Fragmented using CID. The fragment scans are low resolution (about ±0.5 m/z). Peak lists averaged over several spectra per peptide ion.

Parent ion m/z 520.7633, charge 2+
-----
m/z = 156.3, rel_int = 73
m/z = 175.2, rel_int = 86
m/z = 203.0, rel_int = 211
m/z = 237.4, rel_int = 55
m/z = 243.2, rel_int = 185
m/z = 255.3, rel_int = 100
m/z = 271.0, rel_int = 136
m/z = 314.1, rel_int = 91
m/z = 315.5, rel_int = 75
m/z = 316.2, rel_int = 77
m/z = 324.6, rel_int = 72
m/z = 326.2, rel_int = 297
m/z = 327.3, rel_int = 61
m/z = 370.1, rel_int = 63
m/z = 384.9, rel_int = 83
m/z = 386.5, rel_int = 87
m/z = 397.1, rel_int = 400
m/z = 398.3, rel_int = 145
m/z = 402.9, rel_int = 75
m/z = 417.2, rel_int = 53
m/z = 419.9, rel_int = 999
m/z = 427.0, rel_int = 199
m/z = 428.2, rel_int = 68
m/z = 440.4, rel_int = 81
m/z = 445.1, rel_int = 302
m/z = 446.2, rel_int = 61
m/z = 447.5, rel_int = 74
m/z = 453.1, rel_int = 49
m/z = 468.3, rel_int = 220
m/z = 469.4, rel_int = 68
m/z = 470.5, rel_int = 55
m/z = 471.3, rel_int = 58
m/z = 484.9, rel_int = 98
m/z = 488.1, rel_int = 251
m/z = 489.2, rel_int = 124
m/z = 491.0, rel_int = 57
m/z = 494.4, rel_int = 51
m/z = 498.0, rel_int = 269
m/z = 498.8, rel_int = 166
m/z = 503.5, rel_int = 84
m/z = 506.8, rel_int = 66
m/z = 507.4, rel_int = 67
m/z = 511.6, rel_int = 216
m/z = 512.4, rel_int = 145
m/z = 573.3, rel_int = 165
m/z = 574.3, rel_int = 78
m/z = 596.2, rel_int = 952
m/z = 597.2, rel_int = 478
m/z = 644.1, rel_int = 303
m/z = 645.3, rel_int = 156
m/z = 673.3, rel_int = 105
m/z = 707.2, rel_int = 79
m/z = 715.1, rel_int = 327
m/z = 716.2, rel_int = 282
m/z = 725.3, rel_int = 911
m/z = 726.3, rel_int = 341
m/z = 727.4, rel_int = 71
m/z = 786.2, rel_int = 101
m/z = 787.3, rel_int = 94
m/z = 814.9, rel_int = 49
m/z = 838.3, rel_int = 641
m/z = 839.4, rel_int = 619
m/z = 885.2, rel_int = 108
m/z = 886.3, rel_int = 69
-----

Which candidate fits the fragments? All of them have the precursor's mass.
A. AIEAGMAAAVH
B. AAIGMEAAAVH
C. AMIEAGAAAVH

The peptide is AMIEAGAAAVH (C).

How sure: 99%
Peak assignments:
ion	m/z
y3	326.2
y4	397.1
y5	468.3
y7	596.2
y8	725.3
y9	838.3
y9^2+	419.9
b2	203.0
b3	316.2
b4	445.1
b6	573.3
b7	644.1
b8	715.1
b9	786.2
b10	885.2
y8-18	707.2
b4-18	427.0
a4	417.2
p-18^2+	511.6
y4 M+1	398.3
b4 M+1	446.2
y5 M+1	469.4
b6 M+1	574.3
y7 M+1	597.2
y8 M+1	726.3
b10 M+1	886.3